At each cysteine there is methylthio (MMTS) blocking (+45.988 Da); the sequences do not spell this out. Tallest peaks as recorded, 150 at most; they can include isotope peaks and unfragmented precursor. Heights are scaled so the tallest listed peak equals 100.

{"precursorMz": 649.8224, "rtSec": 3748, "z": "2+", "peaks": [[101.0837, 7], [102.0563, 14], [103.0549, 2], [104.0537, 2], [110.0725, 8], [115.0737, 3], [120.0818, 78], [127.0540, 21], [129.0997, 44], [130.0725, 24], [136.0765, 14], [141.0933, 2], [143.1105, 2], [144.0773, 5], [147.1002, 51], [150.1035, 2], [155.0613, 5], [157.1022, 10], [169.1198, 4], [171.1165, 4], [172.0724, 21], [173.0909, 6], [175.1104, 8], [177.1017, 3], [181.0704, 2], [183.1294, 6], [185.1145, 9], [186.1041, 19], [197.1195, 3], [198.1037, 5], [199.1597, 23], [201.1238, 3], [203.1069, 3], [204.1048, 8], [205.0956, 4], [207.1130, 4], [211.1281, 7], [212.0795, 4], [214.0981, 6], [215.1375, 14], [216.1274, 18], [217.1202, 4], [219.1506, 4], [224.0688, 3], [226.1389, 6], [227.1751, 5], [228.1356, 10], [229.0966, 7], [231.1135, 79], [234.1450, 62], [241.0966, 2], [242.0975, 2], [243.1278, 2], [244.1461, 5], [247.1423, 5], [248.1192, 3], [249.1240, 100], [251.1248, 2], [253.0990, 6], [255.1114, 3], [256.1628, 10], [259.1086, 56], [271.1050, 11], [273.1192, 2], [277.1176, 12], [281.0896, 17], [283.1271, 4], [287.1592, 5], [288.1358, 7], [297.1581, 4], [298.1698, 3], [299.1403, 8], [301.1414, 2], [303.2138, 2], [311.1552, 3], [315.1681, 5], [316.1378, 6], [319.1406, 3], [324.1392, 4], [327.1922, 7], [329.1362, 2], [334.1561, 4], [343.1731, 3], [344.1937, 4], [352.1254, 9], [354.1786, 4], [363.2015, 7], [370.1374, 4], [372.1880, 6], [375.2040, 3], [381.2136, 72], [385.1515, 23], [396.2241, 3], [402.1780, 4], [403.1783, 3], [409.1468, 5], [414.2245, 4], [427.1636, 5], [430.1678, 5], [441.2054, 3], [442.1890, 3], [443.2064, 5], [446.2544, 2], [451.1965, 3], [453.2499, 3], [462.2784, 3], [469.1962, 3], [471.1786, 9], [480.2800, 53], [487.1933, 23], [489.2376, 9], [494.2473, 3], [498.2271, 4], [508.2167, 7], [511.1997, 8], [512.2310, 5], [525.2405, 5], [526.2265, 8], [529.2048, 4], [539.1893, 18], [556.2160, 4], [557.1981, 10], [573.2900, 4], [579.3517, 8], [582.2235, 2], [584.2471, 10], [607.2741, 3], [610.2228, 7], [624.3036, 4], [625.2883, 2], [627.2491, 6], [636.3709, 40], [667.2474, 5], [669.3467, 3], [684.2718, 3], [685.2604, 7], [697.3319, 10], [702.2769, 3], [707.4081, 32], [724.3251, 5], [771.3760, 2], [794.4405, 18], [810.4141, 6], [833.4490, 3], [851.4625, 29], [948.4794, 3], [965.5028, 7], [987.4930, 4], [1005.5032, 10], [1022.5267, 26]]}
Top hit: EFGNGSAGVVFSK, probability 99%
Modifications: none
Precursor error: -0.0 ppm
Share of listed intensity explained: 46%
Bond coverage: 10 of 12
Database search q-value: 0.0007
Measured neutral mass: 1297.630 Da
Labelled peaks:
102.0563  a1
120.0818  imm(F)
144.0773  internal GN-28
172.0724  internal GN
177.1017  internal FG-28
205.0956  internal FG
217.1202  y2-17
219.1506  internal VF-28
228.1356  internal AGV
234.1450  y2
247.1423  internal VF
249.1240  a2
259.1086  b2-18
273.1192  internal GSAG
277.1176  b2
315.1681  internal SAGV
319.1406  internal FGN
363.2015  y3-18
381.2136  y3
430.1678  b4-18
480.2800  y4
487.1933  b5-18
579.3517  y5
636.3709  y6
702.2769  b8-18
707.4081  y7
794.4405  y8
833.4490  y9-18
851.4625  y9
948.4794  y10-17
965.5028  y10
1005.5032  y11-17
1022.5267  y11

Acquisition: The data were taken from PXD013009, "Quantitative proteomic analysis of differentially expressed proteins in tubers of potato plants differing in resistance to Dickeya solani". The sample was obtained from Solanum tuberosum. The sample: material: tuber tissue. The digest was prepared with trypsin. Instrument of acquisition: Q Exactive.